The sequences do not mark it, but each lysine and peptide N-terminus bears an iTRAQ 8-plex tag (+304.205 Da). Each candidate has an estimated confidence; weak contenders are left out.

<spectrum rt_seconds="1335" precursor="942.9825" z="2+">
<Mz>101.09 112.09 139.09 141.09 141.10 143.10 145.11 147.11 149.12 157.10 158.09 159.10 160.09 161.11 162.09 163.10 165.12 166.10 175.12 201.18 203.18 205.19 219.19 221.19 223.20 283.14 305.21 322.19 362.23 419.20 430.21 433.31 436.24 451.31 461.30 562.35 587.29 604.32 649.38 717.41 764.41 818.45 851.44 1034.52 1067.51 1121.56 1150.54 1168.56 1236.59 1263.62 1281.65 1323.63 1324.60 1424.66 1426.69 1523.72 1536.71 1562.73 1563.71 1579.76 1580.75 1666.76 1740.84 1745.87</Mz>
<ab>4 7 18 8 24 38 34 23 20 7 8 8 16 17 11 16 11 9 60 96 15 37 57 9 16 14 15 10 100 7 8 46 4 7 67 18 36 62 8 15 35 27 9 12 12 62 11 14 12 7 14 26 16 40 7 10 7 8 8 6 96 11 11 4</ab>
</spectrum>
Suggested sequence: GVTSDSSETLPANFR - high
Elemental formula: C73[13C]7H129N22[15N]O29
Theoretical neutral mass: 1883.9532 Da
Explained intensity: 53%
Cleavages seen: 12 of 14
Interpreted peaks: imm. R-NH3 (112.09), y1-NH3 (158.09), y1 (175.12), internal PAN (283.14), cleaved tag (305.21), y2 (322.19), b1 (362.23), y3-NH3 (419.20), internal PANF (430.21), a2 (433.31), y3 (436.24), b2 (461.30), b3 (562.35), y5-NH3 (587.29), y5 (604.32), b4 (649.38), y6 (717.41), b5 (764.41), y7 (818.45), b6 (851.44), y9 (1034.52), b8 (1067.51), y10 (1121.56), b9-H2O (1150.54), b9 (1168.56), y11 (1236.59), b10-H2O (1263.62), b10 (1281.65), y12 (1323.63), y13 (1424.66), y14 (1523.72)

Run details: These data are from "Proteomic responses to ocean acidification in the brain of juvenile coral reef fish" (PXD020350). The specimen is from Acanthochromis polyacanthus. The study examines how elevated CO2 (short-term, long-term developmental and inter-generational exposure) affects the brain proteome of 5-week-old juvenile spiny damselfish whose parents were either behaviourally sensitive or tolerant to elevated CO2. Pools of three brains per treatment and parental phenotype were labelled with iTRAQ 8-plex, giving two experiments (two family lines) each mixing four CO2 treatments for two parental phenotypes. Sample details: material: whole brain; time: juvenile, 5 weeks old; extract: protein, tryptic peptides, SCX fractionated; mixed channels: control and elevated CO2 (short-term, long-term, inter-generational) for sensitive and tolerant parental phenotypes. Peptides were generated by digestion with trypsin. Acquisition instrument: Q Exactive HF.